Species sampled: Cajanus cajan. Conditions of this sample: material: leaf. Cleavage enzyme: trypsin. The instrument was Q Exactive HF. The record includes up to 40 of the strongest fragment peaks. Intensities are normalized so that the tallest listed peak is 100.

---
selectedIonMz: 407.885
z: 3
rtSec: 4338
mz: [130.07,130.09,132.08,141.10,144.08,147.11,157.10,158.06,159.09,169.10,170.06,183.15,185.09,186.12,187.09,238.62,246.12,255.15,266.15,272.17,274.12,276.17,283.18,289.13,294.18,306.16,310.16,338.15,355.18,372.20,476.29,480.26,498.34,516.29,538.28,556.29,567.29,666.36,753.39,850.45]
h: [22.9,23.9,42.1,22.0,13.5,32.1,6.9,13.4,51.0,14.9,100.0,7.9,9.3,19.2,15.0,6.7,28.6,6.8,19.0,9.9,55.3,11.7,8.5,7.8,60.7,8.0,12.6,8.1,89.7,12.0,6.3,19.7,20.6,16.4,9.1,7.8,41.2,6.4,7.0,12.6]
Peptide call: WK[Carbamidomethyl]PSVSWFK [75%] or anything else [25%]
Precursor neutral mass: 1220.633 Da
Fragment matches:
* 130.09 = y1-NH3
* 147.11 = y1
* 157.10 = int(PS-CO)
* 159.09 = W immonium
* 185.09 = int(PS)
* 246.12 = int(SW-CO)
* 274.12 = int(SW)
* 276.17 = y2-H2O
* 283.18 = int(K[Carbamidomethyl]P)
* 294.18 = y2
* 355.18 = b2-NH3
* 372.20 = b2
* 480.26 = y3
* 538.28 = b8²⁺
* 556.29 = b4
* 567.29 = y4
* 666.36 = y5
* 753.39 = y6
* 850.45 = y7